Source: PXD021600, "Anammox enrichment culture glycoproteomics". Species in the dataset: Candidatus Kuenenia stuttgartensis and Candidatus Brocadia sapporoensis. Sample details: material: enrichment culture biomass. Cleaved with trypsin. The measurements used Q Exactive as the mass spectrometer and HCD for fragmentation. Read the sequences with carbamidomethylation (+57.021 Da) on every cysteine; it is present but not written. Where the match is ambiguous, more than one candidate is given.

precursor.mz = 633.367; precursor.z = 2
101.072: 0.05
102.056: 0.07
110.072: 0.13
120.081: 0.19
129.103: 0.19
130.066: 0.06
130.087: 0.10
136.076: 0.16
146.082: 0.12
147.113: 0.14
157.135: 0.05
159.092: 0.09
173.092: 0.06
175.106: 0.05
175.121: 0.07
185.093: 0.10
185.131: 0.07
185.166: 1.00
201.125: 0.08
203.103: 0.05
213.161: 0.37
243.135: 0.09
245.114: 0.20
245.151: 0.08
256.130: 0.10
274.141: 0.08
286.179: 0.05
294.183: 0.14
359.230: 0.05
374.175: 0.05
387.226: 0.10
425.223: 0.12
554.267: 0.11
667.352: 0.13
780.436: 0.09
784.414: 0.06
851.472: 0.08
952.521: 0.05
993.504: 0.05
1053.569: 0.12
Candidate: IVTTAIIEMFK
ID confidence: 90%
Next best: IVTTALIEMFK [10%]
The sequence fits with Ile and with Leu.
Mods: none
Elemental formula: C59H100N12O16S
Matched intensity: 78%
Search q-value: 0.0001
Measured neutral mass: 1264.719 Da
Peak annotations for the first candidate: 147.11 y(1), 294.18 y(2), 425.22 y(3), 554.27 y(4), 667.35 y(5), 780.44 y(6), 851.47 y(7), 952.52 y(8), 1053.57 y(9), 213.16 b(2), 129.10 y(1)-H2O, 130.09 y(1)-NH3, 185.17 a(2), 157.14 int. AI-CO, 173.09 int. TA, 175.11 int. TT-CO, 185.09 int. TT-H2O, 185.13 int. AI, 201.13 int. VT, 203.10 int. TT, 243.14 int. IE, 256.13 int. TTA-H2O, 274.14 int. TTA, 286.18 int. TAI, 374.18 int. IEM, 387.23 int. TTAI, 102.06 immonium E, 120.08 immonium F